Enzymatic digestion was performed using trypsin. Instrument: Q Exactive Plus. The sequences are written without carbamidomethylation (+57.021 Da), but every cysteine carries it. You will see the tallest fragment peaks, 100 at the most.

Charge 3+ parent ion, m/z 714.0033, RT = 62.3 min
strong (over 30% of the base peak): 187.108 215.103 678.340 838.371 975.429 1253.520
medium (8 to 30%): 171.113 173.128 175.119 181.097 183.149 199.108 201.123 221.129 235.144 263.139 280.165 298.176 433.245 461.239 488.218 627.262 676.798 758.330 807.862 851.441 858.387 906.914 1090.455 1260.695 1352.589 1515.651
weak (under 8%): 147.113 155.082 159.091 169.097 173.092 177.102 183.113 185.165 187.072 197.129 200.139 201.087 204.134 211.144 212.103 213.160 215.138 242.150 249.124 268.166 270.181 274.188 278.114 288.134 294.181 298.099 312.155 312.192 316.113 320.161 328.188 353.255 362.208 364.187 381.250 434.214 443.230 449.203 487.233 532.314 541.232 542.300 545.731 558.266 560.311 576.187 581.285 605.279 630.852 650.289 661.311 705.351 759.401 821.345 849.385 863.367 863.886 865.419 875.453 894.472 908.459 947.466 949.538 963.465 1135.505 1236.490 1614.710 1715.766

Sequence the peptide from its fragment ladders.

For the precursor at m/z 714.0033 in charge state 3+, the neutral mass is 2138.988 Da.

The y series goes from the C-terminus, and its starting value is water plus a proton (19.018):
y1 175.119: +156.101 = R
y2 274.188: +99.069 = V
y3 434.214: +160.026 = C(+57.02)
y4 581.285: +147.071 = F
y5 678.340: +97.055 = P
y6 838.371: +160.031 = C(+57.02)
y7 975.429: +137.058 = H
y8 1090.455: +115.026 = D
y9 1253.520: +163.065 = Y
y10 1352.589: +99.069 = V
y11 1515.651: +163.062 = Y
y12 1614.710: +99.059 = V
y13 1715.766: +101.056 = T
Subtracting the last y ion from MH+: 424.23 = an unread stretch

Start at 1.007 (a proton) and follow the b series from the N-terminus:
b2 215.103: +214.096 = a gap that could be D + V
b3 328.188: +113.085 = L/I

Joining the ladders at b 328.188 and y 1715.766: 97.05 = P

Partial sequence: <214.096>LPTVYVYDHCPFCVR. L stands for leucine or isoleucine, which have the same mass.

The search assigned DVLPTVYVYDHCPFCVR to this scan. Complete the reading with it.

- DV: calculated 214.095, observed 214.096
Calculated mass 2138.992 Da; observed 2138.988 Da.

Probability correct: 0.99
Assigned peaks: 171.113 internal-PT-CO; 173.128 internal-TV-CO; 175.119 y1; 181.097 internal-PT-H2O; 183.113 internal-TV-H2O; 183.149 internal-LP-CO; 185.165 internal-VL-CO; 187.108 a2; 199.108 internal-PT; 201.123 internal-TV; 211.144 internal-LP; 213.160 internal-VL; 215.103 b2; 235.144 internal-VY-CO; 263.139 internal-VY; 274.188 y2; 280.165 internal-PTV-H2O; 294.181 internal-LPT-H2O; 298.099 internal-HC; 298.176 internal-PTV; 312.192 internal-LPT; 328.188 b3; 362.208 internal-VYV; 364.187 internal-TVY; 434.214 y3; 461.239 internal-PTVY; 488.218 y7++; 541.232 internal-YVYD; 545.731 y8++; 560.311 internal-PTVYV; 576.187 internal-YDHC; 581.285 y4; 627.262 y9++; 661.311 y5-NH3; 676.798 y10++; 678.340 y5; 758.330 y11++; 807.862 y12++; 821.345 y6-NH3; 838.371 y6; 849.385 y13-H2O++; 858.387 y13++; 906.914 y14++; 963.465 y15++; 975.429 y7; 1090.455 y8; 1236.490 y9-NH3; 1253.520 y9; 1352.589 y10; 1515.651 y11; 1614.710 y12; 1715.766 y13